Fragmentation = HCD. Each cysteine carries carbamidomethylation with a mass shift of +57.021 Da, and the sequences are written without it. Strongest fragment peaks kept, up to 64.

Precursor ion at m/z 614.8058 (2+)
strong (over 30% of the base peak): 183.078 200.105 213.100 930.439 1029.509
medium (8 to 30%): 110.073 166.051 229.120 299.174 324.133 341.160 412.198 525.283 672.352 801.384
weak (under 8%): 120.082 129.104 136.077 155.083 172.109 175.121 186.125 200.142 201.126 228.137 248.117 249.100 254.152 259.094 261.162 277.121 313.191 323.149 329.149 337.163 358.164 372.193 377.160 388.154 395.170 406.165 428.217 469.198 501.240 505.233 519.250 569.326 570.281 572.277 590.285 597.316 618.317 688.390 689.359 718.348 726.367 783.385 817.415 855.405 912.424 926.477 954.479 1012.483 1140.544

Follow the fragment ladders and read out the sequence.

Precursor (2+) at m/z 614.8058: neutral mass 1227.597 Da.

Stepping through the y ions from the C-terminus, beginning from water plus a proton (19.018):
y2 213.100: +194.082 = a gap that may be G + H (this step gives no order)
y3 341.160: +128.060 = Q
y4 412.198: +71.038 = A
y5 525.283: +113.085 = L/I
y6 672.352: +147.069 = F
y8 930.439: +258.087 = possibly E + E
y9 1029.509: +99.070 = V
Difference between MH+ and the last y ion: 199.10 = a gap that may be A + Q (this step gives no order)

b ions, from the N-terminus, starting at a proton (1.007):
b2 200.105: +199.098 = a gap that may be A + Q (this step gives no order)
b3 299.174: +99.069 = V
b4 428.217: +129.043 = E
b 817.415: +389.198 = a gap that this step does not resolve

Joining the ladders at b 428.217 and y 672.352: 129.04 = E

So far the sequence reads (199.098 Da)VEEFLAQ(194.082 Da), with masses in place of the unread parts. Any L could be I.

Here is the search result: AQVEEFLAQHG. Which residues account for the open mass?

AQ weighs 199.096, for the gap of 199.098.
HG weighs 194.080, for the gap of 194.082.
Total: 1227.588 Da calculated, 1227.597 Da from the precursor.

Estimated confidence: secure
Peaks accounted for:
213.100 → y2
341.160 → y3
412.198 → y4
525.283 → y5
672.352 → y6
930.439 → y8
1029.509 → y9
200.105 → b2
299.174 → b3
428.217 → b4
817.415 → b7
323.149 → y3-H2O
324.133 → y3-NH3
395.170 → y4-NH3
783.385 → y7-H2O
912.424 → y8-H2O
1012.483 → y9-NH3
1140.544 → y10-NH3
570.281 → y10-H2O^2
183.078 → b2-NH3
172.109 → a2
200.142 → int QV-CO
201.126 → int VE-CO
228.137 → int QV
229.120 → int VE
259.094 → int EE
261.162 → int FL
277.121 → int EF
313.191 → int LAQ
337.163 → int AQH
358.164 → int VEE
388.154 → int EEF-H2O
406.165 → int EEF
505.233 → int VEEF
519.250 → int EEFL
110.073 → H immonium
120.082 → F immonium